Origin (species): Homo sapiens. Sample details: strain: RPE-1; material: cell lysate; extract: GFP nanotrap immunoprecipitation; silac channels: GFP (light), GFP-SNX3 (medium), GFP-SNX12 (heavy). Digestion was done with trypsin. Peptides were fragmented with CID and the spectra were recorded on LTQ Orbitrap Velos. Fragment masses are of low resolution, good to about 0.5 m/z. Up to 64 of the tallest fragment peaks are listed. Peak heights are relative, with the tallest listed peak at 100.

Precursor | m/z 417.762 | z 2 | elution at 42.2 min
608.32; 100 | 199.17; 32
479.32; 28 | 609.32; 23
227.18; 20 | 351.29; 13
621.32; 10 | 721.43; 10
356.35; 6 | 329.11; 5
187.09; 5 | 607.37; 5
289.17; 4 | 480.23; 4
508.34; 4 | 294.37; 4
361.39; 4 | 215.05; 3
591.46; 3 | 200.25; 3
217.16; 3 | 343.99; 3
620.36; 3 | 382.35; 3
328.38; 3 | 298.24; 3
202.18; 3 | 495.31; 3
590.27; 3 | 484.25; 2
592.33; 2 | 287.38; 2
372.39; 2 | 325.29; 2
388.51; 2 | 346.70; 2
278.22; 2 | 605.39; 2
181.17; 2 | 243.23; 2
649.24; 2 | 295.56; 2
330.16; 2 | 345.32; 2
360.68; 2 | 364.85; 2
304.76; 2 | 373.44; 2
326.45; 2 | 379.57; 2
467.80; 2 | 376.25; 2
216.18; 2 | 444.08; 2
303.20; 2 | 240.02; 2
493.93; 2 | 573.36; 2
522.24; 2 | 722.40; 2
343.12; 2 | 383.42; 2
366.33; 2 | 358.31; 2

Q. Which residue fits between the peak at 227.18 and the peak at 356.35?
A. The separation is 129.17, consistent with glutamate (E) at residue mass 129.04.

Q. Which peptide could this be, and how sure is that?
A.
  LLEQGLR[Label:13C(6)] [0.99]

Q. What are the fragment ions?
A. 608.32 = y5, 199.17 = a2, 479.32 = y4, 609.32 = y5+i, 227.18 = b2, 351.29 = y3, 721.43 = y6, 356.35 = b3, 480.23 = y4+i, 294.37 = y2, 590.27 = y5-H2O, 484.25 = b4, 181.17 = y1, 722.40 = y6+i

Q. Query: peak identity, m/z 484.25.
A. m/z: 484.25 | Ion: b4 | Description: the first 4 residues (LLEQ), charge 1+

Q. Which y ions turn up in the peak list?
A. y1, y2, y3, y4, y5 and y6.

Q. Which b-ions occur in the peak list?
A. b2, b3 and b4.

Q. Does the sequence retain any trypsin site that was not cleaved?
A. It has none.